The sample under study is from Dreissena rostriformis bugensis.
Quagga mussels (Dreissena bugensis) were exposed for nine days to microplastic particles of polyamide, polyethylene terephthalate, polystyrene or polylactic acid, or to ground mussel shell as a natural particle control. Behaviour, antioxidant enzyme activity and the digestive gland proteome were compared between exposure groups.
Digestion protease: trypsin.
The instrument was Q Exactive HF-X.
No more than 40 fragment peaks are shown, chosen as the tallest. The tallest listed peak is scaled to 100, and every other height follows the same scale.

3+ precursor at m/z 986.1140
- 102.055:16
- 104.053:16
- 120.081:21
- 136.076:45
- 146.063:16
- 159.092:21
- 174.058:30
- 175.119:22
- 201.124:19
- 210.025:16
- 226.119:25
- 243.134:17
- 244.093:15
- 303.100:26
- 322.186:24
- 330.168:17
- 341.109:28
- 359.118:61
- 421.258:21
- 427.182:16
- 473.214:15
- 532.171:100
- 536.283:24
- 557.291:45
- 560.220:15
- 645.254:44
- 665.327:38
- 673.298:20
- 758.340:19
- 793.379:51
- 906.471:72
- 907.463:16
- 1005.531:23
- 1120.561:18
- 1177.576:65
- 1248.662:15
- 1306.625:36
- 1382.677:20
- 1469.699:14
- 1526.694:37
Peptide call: (+42.01)-MENDILDSLEDIGYEGDVLQEDVFR (99%)
PTMs: acetylation on the N-terminus
Formula: C127H194N30O49S
Monoisotopic mass: 2955.3332 Da
Precursor mass error: -4.4 ppm
Matched intensity: 81%
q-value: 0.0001
Protein: Uncharacterized protein (DPMN_090704, A0A9D4KZ84)
Precursor neutral mass: 2955.320 Da
Labelled peaks: imm(E) at 102.055 | imm(M) at 104.053 | imm(F) at 120.081 | imm(Y) at 136.076 | a_1 at 146.063 | b_1 at 174.058 | y_1 at 175.119 | int(SL) at 201.124 | int(LE) at 243.134 | int(EN) at 244.093 | b_2 at 303.100 | y_2 at 322.186 | int(SLE) at 330.168 | int(END-H2O) at 341.109 | int(END) at 359.118 | y_3 at 421.258 | b_4 at 532.171 | y_4 at 536.283 | b_5 at 645.254 | y_5 at 665.327 | b_6 at 758.340 | y_6 at 793.379 | y_7 at 906.471 | y_8 at 1005.531 | y_9 at 1120.561 | y_10 at 1177.576 | y_11 at 1306.625 | y_12 at 1469.699 | y_13 at 1526.694